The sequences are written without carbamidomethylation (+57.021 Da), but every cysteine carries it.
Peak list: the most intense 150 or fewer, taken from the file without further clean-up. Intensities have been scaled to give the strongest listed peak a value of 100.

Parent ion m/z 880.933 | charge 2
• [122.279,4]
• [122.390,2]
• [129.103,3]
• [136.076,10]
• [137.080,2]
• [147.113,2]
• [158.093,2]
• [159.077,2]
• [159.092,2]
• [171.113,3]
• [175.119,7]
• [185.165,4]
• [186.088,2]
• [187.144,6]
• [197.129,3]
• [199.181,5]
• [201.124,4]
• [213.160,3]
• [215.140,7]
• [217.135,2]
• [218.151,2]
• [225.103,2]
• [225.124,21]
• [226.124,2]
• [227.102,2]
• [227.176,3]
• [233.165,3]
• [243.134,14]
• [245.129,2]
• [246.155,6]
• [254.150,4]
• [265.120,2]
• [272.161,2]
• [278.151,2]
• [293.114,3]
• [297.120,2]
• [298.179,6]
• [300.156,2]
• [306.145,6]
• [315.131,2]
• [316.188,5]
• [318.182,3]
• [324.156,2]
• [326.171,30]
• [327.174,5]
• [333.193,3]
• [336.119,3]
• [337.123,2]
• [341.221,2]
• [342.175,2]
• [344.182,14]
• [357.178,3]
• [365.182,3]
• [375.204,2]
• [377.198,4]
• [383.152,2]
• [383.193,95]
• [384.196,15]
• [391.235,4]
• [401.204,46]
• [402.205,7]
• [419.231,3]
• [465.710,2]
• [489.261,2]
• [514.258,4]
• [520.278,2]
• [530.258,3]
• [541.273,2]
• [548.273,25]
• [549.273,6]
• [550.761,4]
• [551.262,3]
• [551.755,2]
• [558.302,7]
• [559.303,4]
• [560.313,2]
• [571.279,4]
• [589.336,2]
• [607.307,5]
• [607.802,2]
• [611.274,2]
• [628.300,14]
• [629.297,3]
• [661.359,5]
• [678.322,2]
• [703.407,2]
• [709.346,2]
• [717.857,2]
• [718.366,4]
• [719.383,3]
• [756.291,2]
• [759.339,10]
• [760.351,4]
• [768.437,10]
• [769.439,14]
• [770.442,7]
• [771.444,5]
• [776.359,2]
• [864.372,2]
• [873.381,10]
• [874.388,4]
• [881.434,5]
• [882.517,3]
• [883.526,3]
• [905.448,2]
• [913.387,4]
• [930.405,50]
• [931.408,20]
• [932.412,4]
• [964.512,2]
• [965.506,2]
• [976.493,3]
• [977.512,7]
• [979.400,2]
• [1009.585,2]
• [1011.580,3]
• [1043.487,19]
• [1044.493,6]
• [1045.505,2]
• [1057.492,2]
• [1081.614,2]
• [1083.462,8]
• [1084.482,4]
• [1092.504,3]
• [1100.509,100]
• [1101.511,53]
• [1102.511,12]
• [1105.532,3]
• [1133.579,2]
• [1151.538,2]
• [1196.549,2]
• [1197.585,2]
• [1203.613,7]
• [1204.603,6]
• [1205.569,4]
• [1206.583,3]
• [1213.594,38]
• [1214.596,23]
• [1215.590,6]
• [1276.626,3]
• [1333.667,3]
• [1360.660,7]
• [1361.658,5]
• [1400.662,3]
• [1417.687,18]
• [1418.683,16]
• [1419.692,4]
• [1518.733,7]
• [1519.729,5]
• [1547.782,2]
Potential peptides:
#1 [+42.0106]-SLTGFIGLGNMGGHMAR (99%)
Calculated mass: 1759.8498 Da
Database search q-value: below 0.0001
Measured neutral mass: 1759.851 Da
Explained peaks: 158.093: y1-NH3, 159.077: int(TG), 171.113: int(IG), 175.119: y1, 215.140: a2, 225.124: b2-H2O, 243.134: b2, 246.155: y2, 254.150: int(LTG-H2O), 272.161: int(LTG), 306.145: int(TGF), 316.188: a3, 318.182: int(GFI), 326.171: b3-H2O, 327.174: b3-H2O M+1, 341.221: int(IGLG), 342.175: int(GLGN), 344.182: b3, 375.204: int(GFIG), 377.198: y3, 383.152: int(MGGH), 383.193: b4-H2O, 384.196: b4-H2O M+1, 401.204: b4, 402.205: b4 M+1, 419.231: int(LTGF), 465.710: y9 2+, 514.258: y4, 520.278: a5, 530.258: b5-H2O, 548.273: b5, 549.273: b5 M+1, 550.761: y11 2+, 551.262: y11 2+ M+1, 571.279: y5, 607.307: y12 2+, 611.274: y6-NH3, 628.300: y6, 661.359: b6, 709.346: y14 2+, 759.339: y7, 873.381: y8, 874.388: y8 M+1, 913.387: y9-NH3, 930.405: y9, 931.408: y9 M+1, 932.412: y9 M+2, 1043.487: y10, 1044.493: y10 M+1, 1045.505: y10 M+2, 1100.509: y11, 1101.511: y11 M+1, 1102.511: y11 M+2, 1213.594: y12, 1214.596: y12 M+1, 1215.590: y12 M+2, 1360.660: y13, 1361.658: y13 M+1, 1400.662: y14-NH3, 1417.687: y14, 1418.683: y14 M+1, 1419.692: y14 M+2, 1518.733: y15, 1519.729: y15 M+1

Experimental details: For digestion, trypsin was used. Fragmentation was done with HCD.